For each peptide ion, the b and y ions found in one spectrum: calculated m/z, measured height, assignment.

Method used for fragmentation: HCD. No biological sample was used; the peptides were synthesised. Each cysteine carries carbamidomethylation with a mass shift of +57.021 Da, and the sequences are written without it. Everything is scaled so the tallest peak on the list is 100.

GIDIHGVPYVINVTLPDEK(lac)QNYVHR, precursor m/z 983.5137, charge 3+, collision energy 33
```text
> 171.113 : 2 [b2]
> 175.119 : 12 [y1]
> 286.140 : 6 [b3]
> 297.156 : 10 [b6²⁺]
> 312.178 : 9 [y2]
> 399.224 : 1 [b4]
> 411.246 : 6 [y3]
> 476.748 : 3 [b9²⁺]
> 508.767 : 1 [y7²⁺]
> 526.282 : 10 [b10²⁺]
> 536.283 : 5 [b5]
> 573.289 : 7 [y8²⁺]
> 574.310 : 6 [y4]
> 582.824 : 3 [b11²⁺]
> 593.304 : 8 [b6]
> 630.802 : 2 [y9²⁺]
> 639.846 : 4 [b12²⁺]
> 679.328 : 20 [y10²⁺]
> 688.353 : 8 [y5]
> 689.380 : 4 [b13²⁺]
> 692.373 : 41 [b7]
> 735.870 : 3 [y11²⁺]
> 739.904 : 1 [b14²⁺]
> 789.425 : 1 [b8]
> 816.411 : 9 [y6]
> 952.489 : 21 [b9]
> 1016.527 : 9 [y7]
> 1051.557 : 36 [b10]
> 1129.084 : 1 [y18²⁺]
> 1145.570 : 14 [y8]
> 1164.641 : 16 [b11]
> 1260.597 : 7 [y9]
> 1275.659 : 1 [y21²⁺]
> 1278.684 : 8 [b12]
> 1357.650 : 100 [y10]
> 1377.753 : 3 [b13]
> 1470.734 : 11 [y11]
> 1478.800 : 2 [b14]
> 1571.781 : 16 [y12]
> 1591.884 : 2 [b15]
> 1670.850 : 2 [y13]
> 1784.893 : 3 [y14]
> 1897.977 : 1 [y15]
```

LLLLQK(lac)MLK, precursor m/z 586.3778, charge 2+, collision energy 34
```text
> 147.113 : 20 [y1]
> 227.175 : 83 [b2]
> 260.197 : 8 [y2]
> 340.259 : 12 [b3]
> 391.237 : 19 [y3]
> 591.353 : 29 [y4]
> 719.412 : 40 [y5]
> 832.496 : 80 [y6]
> 945.580 : 100 [y7]
> 1058.664 : 20 [y8]
```

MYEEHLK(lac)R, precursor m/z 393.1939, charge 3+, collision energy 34
```text
> 175.119 : 49 [y1]
> 244.663 : 1 [y3²⁺]
> 295.111 : 1 [b2]
> 313.193 : 62 [y4²⁺]
> 375.235 : 72 [y2]
> 377.714 : 7 [y5²⁺]
> 424.154 : 1 [b3]
> 442.235 : 9 [y6²⁺]
> 488.319 : 100 [y3]
> 523.767 : 10 [y7²⁺]
> 625.378 : 60 [y4]
> 754.421 : 52 [y5]
> 883.463 : 30 [y6]
```

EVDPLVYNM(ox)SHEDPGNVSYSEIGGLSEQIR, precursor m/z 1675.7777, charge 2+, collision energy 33
```text
> 175.119 : 27 [y1]
> 416.262 : 35 [y3]
> 632.336 : 24 [y5]
> 653.350 : 27 [b6]
> 859.463 : 75 [y8]
> 972.547 : 54 [y9]
> 1188.622 : 44 [y11]
> 1351.685 : 22 [y12]
> 1438.717 : 41 [y13]
> 1504.209 : 41 [y27²⁺]
> 1805.903 : 100 [y17]
```

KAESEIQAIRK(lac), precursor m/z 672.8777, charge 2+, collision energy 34
```text
> 200.139 : 9 [b2]
> 329.182 : 41 [b3]
> 416.214 : 3 [b4]
> 545.257 : 12 [b5]
> 658.341 : 15 [b6]
> 687.415 : 100 [y5]
> 800.499 : 71 [y6]
> 929.541 : 42 [y7]
> 1016.573 : 82 [y8]
```

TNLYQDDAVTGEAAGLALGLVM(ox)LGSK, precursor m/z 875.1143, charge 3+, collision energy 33
```text
> 147.113 : 32 [y1]
> 216.098 : 46 [b2]
> 234.145 : 11 [y2]
> 291.166 : 15 [y3]
> 329.182 : 41 [b3]
> 404.250 : 26 [y4]
> 492.245 : 9 [b4]
> 551.286 : 28 [y5]
> 620.304 : 7 [b5]
> 650.354 : 32 [y6]
> 735.331 : 4 [b6]
> 763.438 : 20 [y7]
> 820.460 : 100 [y8]
> 850.358 : 8 [b7]
> 921.395 : 20 [b8]
> 933.544 : 46 [y9]
> 1004.581 : 42 [y10]
> 1020.463 : 34 [b9]
> 1117.665 : 10 [y11]
> 1121.511 : 13 [b10]
> 1148.080 : 6 [y23²⁺]
> 1174.686 : 23 [y12]
> 1178.532 : 8 [b11]
> 1307.575 : 7 [b12]
> 1316.761 : 5 [y14]
> 1506.671 : 10 [b15]
```

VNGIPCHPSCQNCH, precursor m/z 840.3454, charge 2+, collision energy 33
```text
> 156.077 : 25 [y1]
> 214.119 : 19 [b2]
> 271.140 : 100 [b3]
> 316.107 : 7 [y2]
> 384.224 : 5 [b4]
> 430.150 : 5 [y3]
> 558.209 : 5 [y4]
> 648.737 : 33 [y10²⁺]
> 718.240 : 7 [y5]
> 805.272 : 7 [y6]
> 902.324 : 58 [y7]
> 1039.383 : 8 [y8]
> 1296.467 : 50 [y10]
```